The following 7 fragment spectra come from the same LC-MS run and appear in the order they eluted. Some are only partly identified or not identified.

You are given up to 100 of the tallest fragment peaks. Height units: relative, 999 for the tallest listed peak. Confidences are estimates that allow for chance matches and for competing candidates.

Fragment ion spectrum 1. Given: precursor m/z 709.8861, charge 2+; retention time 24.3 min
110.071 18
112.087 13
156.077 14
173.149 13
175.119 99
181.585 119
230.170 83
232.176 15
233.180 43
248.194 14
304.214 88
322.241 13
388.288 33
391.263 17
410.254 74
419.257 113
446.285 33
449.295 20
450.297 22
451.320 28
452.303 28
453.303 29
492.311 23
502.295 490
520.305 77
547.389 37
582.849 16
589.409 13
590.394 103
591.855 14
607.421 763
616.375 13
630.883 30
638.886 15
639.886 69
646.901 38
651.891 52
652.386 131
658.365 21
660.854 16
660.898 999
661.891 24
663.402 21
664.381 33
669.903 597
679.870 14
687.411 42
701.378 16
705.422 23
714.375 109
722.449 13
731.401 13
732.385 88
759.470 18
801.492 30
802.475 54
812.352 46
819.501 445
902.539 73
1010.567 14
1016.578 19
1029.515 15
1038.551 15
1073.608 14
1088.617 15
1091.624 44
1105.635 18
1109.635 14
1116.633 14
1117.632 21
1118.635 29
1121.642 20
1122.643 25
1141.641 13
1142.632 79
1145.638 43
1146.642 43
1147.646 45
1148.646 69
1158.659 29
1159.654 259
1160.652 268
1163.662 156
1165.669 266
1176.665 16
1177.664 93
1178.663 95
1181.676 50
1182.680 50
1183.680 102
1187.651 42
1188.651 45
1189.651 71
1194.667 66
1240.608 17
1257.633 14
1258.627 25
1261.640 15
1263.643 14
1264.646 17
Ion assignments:
175.119,y1+
419.257,b2+
902.539,b7+
1016.578,b9+
1073.608,b10+
1187.651,b12+
391.263,a2+
1159.654,a12+
701.378,parent-NH3++
112.087,imm(R-NH3)
1160.652,a12+ iso1
1188.651,b12+ iso1
Assignment: [+304.2071]-GGGRGRGGGGGGGR
Confidence: uncertain, 50%
Neutral mass: 1417.758 Da

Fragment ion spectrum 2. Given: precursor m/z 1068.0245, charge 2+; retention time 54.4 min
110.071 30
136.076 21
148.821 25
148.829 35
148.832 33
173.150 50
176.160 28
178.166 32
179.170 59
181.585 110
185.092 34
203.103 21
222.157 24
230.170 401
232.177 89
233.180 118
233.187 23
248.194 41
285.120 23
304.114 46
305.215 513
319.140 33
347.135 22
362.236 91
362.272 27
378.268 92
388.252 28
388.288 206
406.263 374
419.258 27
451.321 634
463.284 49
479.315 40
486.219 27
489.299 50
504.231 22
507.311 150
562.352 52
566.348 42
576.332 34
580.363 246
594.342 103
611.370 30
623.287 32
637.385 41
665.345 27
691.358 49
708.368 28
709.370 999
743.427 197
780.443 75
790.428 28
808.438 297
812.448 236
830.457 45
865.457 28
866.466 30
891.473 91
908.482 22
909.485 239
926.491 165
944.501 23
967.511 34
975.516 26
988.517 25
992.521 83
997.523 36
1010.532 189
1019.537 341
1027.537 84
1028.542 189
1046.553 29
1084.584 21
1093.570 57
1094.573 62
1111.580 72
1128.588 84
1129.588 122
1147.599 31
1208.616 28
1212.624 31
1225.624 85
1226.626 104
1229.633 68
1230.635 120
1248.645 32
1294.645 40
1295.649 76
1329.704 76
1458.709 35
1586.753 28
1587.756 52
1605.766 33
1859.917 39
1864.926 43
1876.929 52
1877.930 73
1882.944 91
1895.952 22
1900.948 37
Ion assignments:
451.321,y1+
580.363,y2+
743.427,y3+
406.263,b1+
507.311,b2+
594.342,b3+
709.370,b4+
808.438,b5+
909.485,b6+
1010.532,b7+
1111.580,b8+
1225.624,b9+
562.352,y2-H2O+
812.448,y4-H3PO4+
926.491,y5-H3PO4+
1027.537,y6-H3PO4+
1128.588,y7-H3PO4+
1229.633,y8-H3PO4+
489.299,b2-H2O+
576.332,b3-H2O+
691.358,b4-H2O+
790.428,b5-H2O+
891.473,b6-H2O+
992.521,b7-H2O+
1093.570,b8-H2O+
1294.645,b10-H3PO4+
1586.753,b12-H3PO4+
378.268,a1+
479.315,a2+
566.348,a3+
780.443,a5+
185.092,int(TT-H2O)
203.103,int(TT)
304.114,int(TSD)
136.076,imm(Y)
305.215,whole tag
1094.573,b8-H2O+ iso1
1226.626,b9+ iso1
1587.756,b12-H3PO4+ iso1
Assignment: [+304.2071]-TTSDVTTTNS[+79.9663]YEK[+304.2071]
Confidence: secure, 98%
Mods: a TMTpro tag on the N-terminus, phosphorylation on S10 and a TMTpro tag on K13; Intensity explained: 62%; Cleavages seen: 12 of 12; Protein match: Chromodomain-helicase-DNA-binding protein 1 homolog, putative (PF3D7_1023900, Q8IJG6); Position in protein: 3098-3110; Neutral mass: 2134.034 Da; Residues whose order the peaks leave open: none

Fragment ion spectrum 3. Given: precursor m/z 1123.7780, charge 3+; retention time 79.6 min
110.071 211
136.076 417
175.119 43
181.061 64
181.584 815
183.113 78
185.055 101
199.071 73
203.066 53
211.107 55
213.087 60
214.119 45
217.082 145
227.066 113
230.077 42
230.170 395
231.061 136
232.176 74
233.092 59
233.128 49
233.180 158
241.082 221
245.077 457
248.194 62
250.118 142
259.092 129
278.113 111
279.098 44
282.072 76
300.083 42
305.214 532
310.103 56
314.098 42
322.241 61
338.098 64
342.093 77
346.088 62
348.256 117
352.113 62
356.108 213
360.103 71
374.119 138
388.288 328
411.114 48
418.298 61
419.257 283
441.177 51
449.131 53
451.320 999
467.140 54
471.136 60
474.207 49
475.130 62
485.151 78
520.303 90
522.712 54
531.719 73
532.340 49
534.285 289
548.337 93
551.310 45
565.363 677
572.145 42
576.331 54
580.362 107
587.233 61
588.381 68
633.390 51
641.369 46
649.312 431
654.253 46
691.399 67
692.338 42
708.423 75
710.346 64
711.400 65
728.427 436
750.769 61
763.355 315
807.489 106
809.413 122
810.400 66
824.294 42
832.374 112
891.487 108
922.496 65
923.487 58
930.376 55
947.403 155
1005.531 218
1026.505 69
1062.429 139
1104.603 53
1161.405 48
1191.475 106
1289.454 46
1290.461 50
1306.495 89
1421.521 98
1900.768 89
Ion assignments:
451.320,y1+
565.363,y2+
728.427,y3+
891.487,y4+
1005.531,y5+
1104.603,y6+
419.257,b1+
534.285,b2+
649.312,b3+
763.355,b4+
1289.454,b8+
548.337,y2-NH3+
711.400,y3-NH3+
832.374,b5-H3PO4+
947.403,b6-H3PO4+
1062.429,b7-H3PO4+
1191.475,b8-H3PO4+
1306.495,b9-H3PO4+
1421.521,b10-H3PO4+
342.093,int(DDE-H2O)
346.088,int(DDD)
356.108,int(DEE-H2O)
360.103,int(DDE)
374.119,int(DEE)
441.177,int(NYY)
475.130,int(DDED)
136.076,imm(Y)
305.214,whole tag
1290.461,b8+ iso1
Assignment: [+304.2071]-NDDNS[+79.9663]DDEDDDEEEDEVNYYNK[+304.2071]
Confidence: secure, 99%
Mods: a TMTpro tag on the N-terminus, phosphorylation on S5 and a TMTpro tag on K22; Intensity explained: 48%; Cleavages seen: 11 of 21; Protein match: SNF2 helicase, putative (PF3D7_0624600, C6KT82); Position in protein: 864-885; Neutral mass: 3368.312 Da; Residues whose order the peaks leave open: S5-E8, D9-E16

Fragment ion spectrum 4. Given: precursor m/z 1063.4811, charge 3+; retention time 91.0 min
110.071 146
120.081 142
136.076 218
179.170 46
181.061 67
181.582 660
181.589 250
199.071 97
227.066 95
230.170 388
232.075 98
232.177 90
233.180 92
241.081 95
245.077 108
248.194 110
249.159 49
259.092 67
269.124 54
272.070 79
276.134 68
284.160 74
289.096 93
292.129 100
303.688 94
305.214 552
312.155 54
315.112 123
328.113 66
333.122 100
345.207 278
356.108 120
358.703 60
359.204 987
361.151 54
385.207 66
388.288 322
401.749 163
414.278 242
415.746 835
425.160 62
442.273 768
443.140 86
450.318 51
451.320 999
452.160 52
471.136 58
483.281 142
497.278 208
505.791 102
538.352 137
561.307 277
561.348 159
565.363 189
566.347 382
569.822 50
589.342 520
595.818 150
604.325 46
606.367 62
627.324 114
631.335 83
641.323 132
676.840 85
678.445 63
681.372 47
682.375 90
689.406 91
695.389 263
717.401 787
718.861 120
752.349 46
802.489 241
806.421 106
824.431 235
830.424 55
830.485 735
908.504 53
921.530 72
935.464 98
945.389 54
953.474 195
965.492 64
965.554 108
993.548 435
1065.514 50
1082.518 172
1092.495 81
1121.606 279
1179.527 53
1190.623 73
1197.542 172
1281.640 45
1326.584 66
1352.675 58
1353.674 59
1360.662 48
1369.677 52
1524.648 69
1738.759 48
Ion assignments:
451.320,y1+
566.347,y2+
695.389,y3+
824.431,y4+
953.474,y5+
1082.518,y6+
1197.542,y7+
1326.584,y8+
442.273,b1+
589.342,b2+
717.401,b3+
359.204,b3++
830.485,b4+
415.746,b4++
993.548,b5+
497.278,b5++
1121.606,b6+
561.307,b6++
1281.640,b7+
641.323,b7++
1352.675,b8+
676.840,b8++
806.421,y4-H2O+
935.464,y5-H2O+
1179.527,y7-H2O+
1524.648,y10-H3PO4+
945.389,y13-H2O++
414.278,a1+
561.348,a2+
689.406,a3+
802.489,a4+
965.554,a5+
227.066,int(ED-H2O)
232.075,int(C[+57.0215]A)
241.081,int(EE-H2O)
245.077,int(ED)
259.092,int(EE)
276.134,int(FQ)
289.096,int(QC[+57.0215])
292.129,int(YQ)
315.112,int(C[+57.0215]AT-H2O)
333.122,int(C[+57.0215]AT)
452.160,int(YQC[+57.0215])
110.071,imm(H)
120.081,imm(F)
136.076,imm(Y)
305.214,whole tag
1353.674,b8+ iso1
Assignment: [+304.2071]-HFQLYQC[+57.0215]ATLS[+79.9663]EEDEEEEDK[+304.2071]
Confidence: favoured, 75%
Other candidates: [+304.2071]-HFQLYQC[+57.0215]AT[+79.9663]LSEEDEEEEDK[+304.2071] (outside chance, 25%)
Same sequence; the site is what is uncertain.
Protein match: Oxysterol-binding protein, putative (PF3D7_1131800, Q8II47); Position in protein: 615-634; Neutral mass: 3187.421 Da

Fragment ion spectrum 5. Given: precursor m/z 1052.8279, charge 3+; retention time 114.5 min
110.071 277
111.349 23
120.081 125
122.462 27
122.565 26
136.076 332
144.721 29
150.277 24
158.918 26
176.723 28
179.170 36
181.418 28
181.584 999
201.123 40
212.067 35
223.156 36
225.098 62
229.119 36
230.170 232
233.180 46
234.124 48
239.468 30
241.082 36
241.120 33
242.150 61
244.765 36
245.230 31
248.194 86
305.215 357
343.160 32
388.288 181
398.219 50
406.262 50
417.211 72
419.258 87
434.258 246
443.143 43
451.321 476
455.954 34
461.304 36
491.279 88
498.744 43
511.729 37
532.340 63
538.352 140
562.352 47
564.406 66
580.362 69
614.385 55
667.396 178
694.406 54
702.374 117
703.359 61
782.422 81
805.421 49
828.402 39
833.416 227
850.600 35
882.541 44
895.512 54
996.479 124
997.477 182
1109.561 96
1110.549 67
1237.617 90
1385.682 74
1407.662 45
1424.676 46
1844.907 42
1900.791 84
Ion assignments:
451.321,y1+
538.352,y2+
667.396,y3+
782.422,y4+
895.512,y5+
434.258,b1+
491.279,b2+
702.374,b4+
833.416,b5+
996.479,b6+
1109.561,b7+
1237.617,b8+
1424.676,y10-H3PO4+
406.262,a1+
805.421,a5+
398.219,int(FLH)
110.071,imm(H)
120.081,imm(F)
136.076,imm(Y)
305.215,whole tag
Assignment: [+304.2071]-EGPNMYIQFLHSS[+79.9663]EEDIDESK[+304.2071]
Confidence: uncertain, 55%
Other candidates: [+304.2071]-EGPNMYIQFLHS[+79.9663]SEEDIDESK[+304.2071] (uncertain, 45%)
Same sequence; the site is what is uncertain.
Protein match: DNA-directed RNA polymerase subunit (PF3D7_0318200, O77375); Position in protein: 213-233; Neutral mass: 3155.462 Da

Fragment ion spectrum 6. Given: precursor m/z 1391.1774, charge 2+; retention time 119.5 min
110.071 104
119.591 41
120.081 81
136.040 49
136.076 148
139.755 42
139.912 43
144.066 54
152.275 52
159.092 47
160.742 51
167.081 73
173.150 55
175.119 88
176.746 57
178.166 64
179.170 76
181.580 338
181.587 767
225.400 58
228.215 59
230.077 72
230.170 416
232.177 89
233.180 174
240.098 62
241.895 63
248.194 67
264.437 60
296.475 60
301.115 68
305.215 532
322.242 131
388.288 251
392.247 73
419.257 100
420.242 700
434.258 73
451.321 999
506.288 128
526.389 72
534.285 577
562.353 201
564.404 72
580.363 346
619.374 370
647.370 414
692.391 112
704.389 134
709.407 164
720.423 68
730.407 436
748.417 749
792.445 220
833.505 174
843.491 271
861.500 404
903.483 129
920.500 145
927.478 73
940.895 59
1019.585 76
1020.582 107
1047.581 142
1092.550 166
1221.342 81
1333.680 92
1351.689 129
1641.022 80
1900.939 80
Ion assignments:
451.321,y1+
580.363,y2+
709.407,y3+
420.242,b1+
534.285,b2+
647.370,b3+
748.417,b4+
861.500,b5+
1047.581,b6+
562.353,y2-H2O+
792.445,y4-H3PO4+
920.500,y5-H3PO4+
1092.550,y7-H3PO4+
730.407,b4-H2O+
843.491,b5-H2O+
392.247,a1+
506.288,a2+
619.374,a3+
720.423,a4+
833.505,a5+
1019.585,a6+
301.115,int(QGD)
159.092,imm(W)
305.215,whole tag
Assignment: [+304.2071]-DNLTLWTSDLQGDQT[+79.9663]EEK[+304.2071]
Confidence: secure, 98%
Mods: a TMTpro tag on the N-terminus, phosphorylation on T15 and a TMTpro tag on K18; Intensity explained: 59%; Cleavages seen: 9 of 17; Protein match: 14-3-3 protein I (14-3-3I, C0H4V6); Position in protein: 238-255; Neutral mass: 2780.340 Da; Residues whose order the peaks leave open: T7-T15

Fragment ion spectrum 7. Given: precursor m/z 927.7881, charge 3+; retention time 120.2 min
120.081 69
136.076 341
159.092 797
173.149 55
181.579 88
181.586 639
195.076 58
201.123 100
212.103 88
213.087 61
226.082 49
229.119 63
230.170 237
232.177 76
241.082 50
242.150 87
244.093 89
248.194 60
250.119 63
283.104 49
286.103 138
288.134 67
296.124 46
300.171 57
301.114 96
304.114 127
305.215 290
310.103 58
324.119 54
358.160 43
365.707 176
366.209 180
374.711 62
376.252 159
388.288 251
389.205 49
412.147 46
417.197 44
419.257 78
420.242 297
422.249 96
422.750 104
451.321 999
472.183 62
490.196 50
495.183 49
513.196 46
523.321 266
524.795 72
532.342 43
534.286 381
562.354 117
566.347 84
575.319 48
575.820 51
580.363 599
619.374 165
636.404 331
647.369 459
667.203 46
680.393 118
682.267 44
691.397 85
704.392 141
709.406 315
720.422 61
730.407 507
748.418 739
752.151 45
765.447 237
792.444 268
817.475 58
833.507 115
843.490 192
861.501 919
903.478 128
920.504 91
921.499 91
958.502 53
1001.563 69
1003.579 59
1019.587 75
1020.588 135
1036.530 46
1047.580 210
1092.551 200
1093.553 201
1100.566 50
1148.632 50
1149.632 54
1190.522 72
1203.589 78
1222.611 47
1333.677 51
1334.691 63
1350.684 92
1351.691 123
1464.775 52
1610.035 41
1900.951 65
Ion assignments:
451.321,y1+
580.363,y2+
709.406,y3+
1190.522,y7+
420.242,b1+
534.286,b2+
647.369,b3+
748.418,b4+
861.501,b5+
1047.580,b6+
1148.632,b7+
1350.684,b9+
562.354,y2-H2O+
691.397,y3-H2O+
792.444,y4-H3PO4+
920.504,y5-H3PO4+
1092.551,y7-H3PO4+
730.407,b4-H2O+
843.490,b5-H2O+
619.374,a3+
720.422,a4+
833.507,a5+
1019.587,a6+
201.123,int(DL-CO)
229.119,int(DL)
242.150,int(LQ)
244.093,int(DQ)
286.103,int(TSD-H2O)
288.134,int(WT)
300.171,int(LW)
301.114,int(QGD)
304.114,int(TSD)
417.197,int(TSDL)
490.196,int(WTSD)
159.092,imm(W)
305.215,whole tag
921.499,y5-H3PO4+ iso1
1093.553,y7-H3PO4+ iso1
1149.632,b7+ iso1
1351.691,b9+ iso1
Assignment: [+304.2071]-DNLTLWTSDLQGDQT[+79.9663]EEK[+304.2071]
Confidence: secure, 99%
Mods: a TMTpro tag on the N-terminus, phosphorylation on T15 and a TMTpro tag on K18; Intensity explained: 61%; Cleavages seen: 12 of 17; Protein match: 14-3-3 protein I (14-3-3I, C0H4V6); Position in protein: 238-255; Neutral mass: 2780.342 Da; Residues whose order the peaks leave open: S8-D9, L10-Q11, G12-T15

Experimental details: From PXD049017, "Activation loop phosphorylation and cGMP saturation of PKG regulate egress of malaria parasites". The biological material was derived from Plasmodium falciparum 3D7. The study examines how stimulation loop phosphorylation (T695) and cGMP binding regulate the Plasmodium falciparum cGMP-dependent protein kinase PKG during egress. Schizonts from a PKG-GFP control line and rapamycin-treated T695A and T695E mutant lines were synchronised with compound 2, released for 15 minutes, and profiled by TMTpro 18-plex phosphoproteomics. All conditions are mixed in each run. Sample conditions: strain: 3D7; material: schizonts; treatment: compound 2 for 2 h then washout for 15 min; extract: phosphopeptides (SMOAC TiO2 and Fe-NTA), high pH reversed-phase fraction; tmt mix: PKG-GFP control, pkg T695A and pkg T695E lines (rapamycin treated), 3 biological x 2 technical replicates; fraction: 4. The peptides result from digestion with trypsin. MS2 spectra: HCD, acquired on Orbitrap Eclipse.